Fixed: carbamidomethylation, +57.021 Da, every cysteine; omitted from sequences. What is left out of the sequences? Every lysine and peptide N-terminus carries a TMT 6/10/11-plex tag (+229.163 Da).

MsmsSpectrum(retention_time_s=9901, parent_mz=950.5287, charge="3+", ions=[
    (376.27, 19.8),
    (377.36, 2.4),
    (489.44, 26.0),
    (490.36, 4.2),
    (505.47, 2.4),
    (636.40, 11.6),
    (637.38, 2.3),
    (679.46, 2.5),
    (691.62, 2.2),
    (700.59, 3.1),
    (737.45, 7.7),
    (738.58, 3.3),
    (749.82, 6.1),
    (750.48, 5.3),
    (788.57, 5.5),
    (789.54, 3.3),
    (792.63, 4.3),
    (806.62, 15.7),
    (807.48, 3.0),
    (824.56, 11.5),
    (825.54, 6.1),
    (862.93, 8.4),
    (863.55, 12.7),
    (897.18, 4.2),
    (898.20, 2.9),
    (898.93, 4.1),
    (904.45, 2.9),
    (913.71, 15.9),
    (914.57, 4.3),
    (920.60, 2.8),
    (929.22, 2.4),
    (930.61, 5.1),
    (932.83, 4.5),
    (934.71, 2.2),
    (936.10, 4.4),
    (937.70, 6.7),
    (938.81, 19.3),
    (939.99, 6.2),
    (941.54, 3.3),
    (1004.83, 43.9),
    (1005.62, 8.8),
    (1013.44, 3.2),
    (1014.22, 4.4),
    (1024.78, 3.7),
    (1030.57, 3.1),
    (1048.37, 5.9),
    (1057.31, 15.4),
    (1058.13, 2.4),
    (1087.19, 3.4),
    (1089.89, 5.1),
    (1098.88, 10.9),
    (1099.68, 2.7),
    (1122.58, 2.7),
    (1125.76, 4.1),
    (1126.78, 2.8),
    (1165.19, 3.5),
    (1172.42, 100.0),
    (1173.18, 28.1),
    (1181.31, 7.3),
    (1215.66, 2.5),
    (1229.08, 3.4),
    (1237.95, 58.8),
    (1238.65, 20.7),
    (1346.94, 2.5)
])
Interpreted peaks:
376.27: y1
377.36: y1 M+1
489.44: y2
490.36: y2 M+1
636.40: y3
637.38: y3 M+1
737.45: y4
738.58: y4 M+1
806.62: b12++
824.56: y5
825.54: y5 M+1
862.93: b13++
913.71: b14++
920.60: y6-NH3
937.70: y6
1004.83: b16-H2O++
1024.78: y7
1057.31: b17++
1098.88: b18-H2O++
1125.76: y8
1126.78: y8 M+1
1172.42: b19-H2O++
1237.95: b20++
1238.65: y9
Best hit: VDLFM[Oxidation]GQFSEVLLTSISTFIK
Confidence in the match: strong
Calculated monoisotopic mass: 2848.5702 Da
Source protein: Hepatocyte growth factor receptor (MET, P08581)
Species: Homo sapiens
Precursor neutral mass: 2848.564 Da
Residues whose order the peaks leave open: V1-L12

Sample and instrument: The sample was prepared from Homo sapiens. Peptides were produced with trypsin as the protease. Run on Orbitrap Fusion Lumos, fragmented with CID. MS2 resolution: low (0.5 m/z tolerance).